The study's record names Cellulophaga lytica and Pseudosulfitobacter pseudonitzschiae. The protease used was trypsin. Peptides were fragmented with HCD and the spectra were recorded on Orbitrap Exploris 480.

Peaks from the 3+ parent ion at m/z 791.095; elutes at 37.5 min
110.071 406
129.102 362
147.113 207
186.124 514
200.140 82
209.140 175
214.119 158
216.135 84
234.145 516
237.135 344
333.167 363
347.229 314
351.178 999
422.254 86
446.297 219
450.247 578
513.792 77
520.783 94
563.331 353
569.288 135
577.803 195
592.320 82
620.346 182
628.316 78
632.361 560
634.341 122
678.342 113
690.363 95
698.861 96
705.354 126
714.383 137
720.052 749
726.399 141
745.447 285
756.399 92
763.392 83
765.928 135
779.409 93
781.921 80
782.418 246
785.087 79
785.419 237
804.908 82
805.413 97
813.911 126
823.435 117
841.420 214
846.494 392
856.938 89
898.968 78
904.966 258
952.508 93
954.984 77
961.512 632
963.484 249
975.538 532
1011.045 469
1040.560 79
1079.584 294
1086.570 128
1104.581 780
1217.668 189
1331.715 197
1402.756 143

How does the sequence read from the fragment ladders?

Taking the precursor at m/z 791.095 with its charge of 3+, we get a neutral mass of 2370.263 Da.

The y series is read from the C-terminus and starts from water plus a proton (19.018):
y1 147.113: +128.095 = K
y2 234.145: +87.032 = S
y3 347.229: +113.084 = L/I
y4 446.297: +99.068 = V
y? 632.361: +186.064 = possibly W, or A + D, or E + G
y? 745.447: +113.086 = L/I
y? 846.494: +101.047 = T
y? 975.538: +129.044 = E
y? 1104.581: +129.043 = E
y? 1217.668: +113.087 = L/I
y? 1331.715: +114.047 = N
y? 1402.756: +71.041 = A
MH+ minus the last y ion: 968.51 = a gap of unknown composition

The b-ion series, read from the N-terminus, with a start of 1.007 (one proton):
b2 214.119: +213.112 = possibly G + R, or N + V
b3 351.178: +137.059 = H
b4 450.247: +99.069 = V
b5 563.331: +113.084 = L/I
b6 726.399: +163.068 = Y
b7 841.420: +115.021 = D
b9 1040.560: +199.140 = possibly A + K

From b 841.420, y 1402.756 and the neutral mass: 128.10 = K

Reading, N- to C-terminus: <213.112>HVLYDKANLEETL<186.064>VLSK (unresolved stretches are given as masses). L stands for leucine or isoleucine, which have the same mass.

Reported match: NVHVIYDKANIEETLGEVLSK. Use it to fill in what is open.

213.112 = NV (calculated 213.111)
186.064 = GE (calculated 186.064)
The whole peptide comes to 2370.243 Da, against 2370.263 measured.

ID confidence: probable
Explained peaks:
* 110.071 = imm(H)
* 129.102 = y1-H2O
* 147.113 = y1
* 186.124 = a2
* 200.140 = int. KA
* 209.140 = int. VH-CO
* 214.119 = b2
* 216.135 = y2-H2O
* 234.145 = y2
* 237.135 = int. VH
* 333.167 = b3-H2O
* 347.229 = y3
* 351.178 = b3
* 422.254 = a4
* 446.297 = y4
* 450.247 = b4
* 520.783 = b9++
* 563.331 = b5
* 569.288 = b10-NH3++
* 577.803 = b10++
* 632.361 = y6
* 634.341 = b11++
* 698.861 = b12++
* 720.052 = y19+++
* 726.399 = b6
* 745.447 = y7
* 763.392 = b13++
* 765.928 = y14++
* 785.087 = precursor-H2O+++
* 785.419 = precursor-NH3+++
* 804.908 = b14-H2O++
* 805.413 = b14-H2O++ isotope
* 813.911 = b14++
* 823.435 = y15++
* 841.420 = b7
* 846.494 = y8
* 898.968 = b16++
* 904.966 = y16++
* 952.508 = y17-H2O++
* 961.512 = y17++
* 963.484 = b17++
* 975.538 = y9
* 1011.045 = y18++
* 1040.560 = b9
* 1079.584 = y19++
* 1086.570 = y10-H2O
* 1104.581 = y10
* 1217.668 = y11
* 1331.715 = y12
* 1402.756 = y13